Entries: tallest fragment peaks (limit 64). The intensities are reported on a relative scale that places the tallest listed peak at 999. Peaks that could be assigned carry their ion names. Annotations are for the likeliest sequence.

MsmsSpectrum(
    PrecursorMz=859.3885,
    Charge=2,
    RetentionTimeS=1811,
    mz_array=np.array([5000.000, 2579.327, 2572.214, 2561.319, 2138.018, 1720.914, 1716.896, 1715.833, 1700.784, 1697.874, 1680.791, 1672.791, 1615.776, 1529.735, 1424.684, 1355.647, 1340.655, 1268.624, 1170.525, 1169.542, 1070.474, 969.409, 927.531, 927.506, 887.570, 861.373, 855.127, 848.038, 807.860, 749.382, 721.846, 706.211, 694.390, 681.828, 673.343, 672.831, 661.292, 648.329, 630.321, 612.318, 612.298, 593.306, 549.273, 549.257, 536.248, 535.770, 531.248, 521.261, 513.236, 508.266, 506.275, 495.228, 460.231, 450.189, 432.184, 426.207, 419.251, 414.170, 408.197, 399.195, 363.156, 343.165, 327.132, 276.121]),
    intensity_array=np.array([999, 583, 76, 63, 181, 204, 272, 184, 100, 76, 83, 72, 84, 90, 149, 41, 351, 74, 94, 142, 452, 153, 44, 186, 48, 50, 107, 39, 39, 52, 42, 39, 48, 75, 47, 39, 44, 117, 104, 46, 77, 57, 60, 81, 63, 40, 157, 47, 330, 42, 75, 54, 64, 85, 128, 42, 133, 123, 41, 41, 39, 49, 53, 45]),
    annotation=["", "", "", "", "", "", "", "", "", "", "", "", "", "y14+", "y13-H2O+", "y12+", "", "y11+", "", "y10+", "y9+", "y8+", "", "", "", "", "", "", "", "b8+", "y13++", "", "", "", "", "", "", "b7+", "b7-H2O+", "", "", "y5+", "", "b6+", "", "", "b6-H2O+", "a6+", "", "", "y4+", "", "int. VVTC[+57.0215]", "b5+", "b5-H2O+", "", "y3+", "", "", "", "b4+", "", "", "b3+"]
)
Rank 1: STSSSVVTC[+57.0215]DTSSPFR, probability 0.99
Elemental formula: C69H112N20O29S
Calculated mass: 1716.7625 Da
Mass error: -0.0 ppm
Share of listed intensity explained: 31%
Order not shown by the fragments: S1-T2, C9-T11, P14-R16

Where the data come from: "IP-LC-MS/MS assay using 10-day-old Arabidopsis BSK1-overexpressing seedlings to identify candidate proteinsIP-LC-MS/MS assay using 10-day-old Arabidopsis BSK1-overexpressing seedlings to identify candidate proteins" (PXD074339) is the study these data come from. The origin of the sample is Arabidopsis thaliana. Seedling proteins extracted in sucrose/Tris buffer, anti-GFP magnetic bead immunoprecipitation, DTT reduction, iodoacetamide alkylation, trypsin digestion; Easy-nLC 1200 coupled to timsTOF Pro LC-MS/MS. The sample: material: seedlings; time: 10 days; extract: anti-GFP immunoprecipitation. Digestion protease: trypsin. Fragmentation: CID; instrument: timsTOF Pro.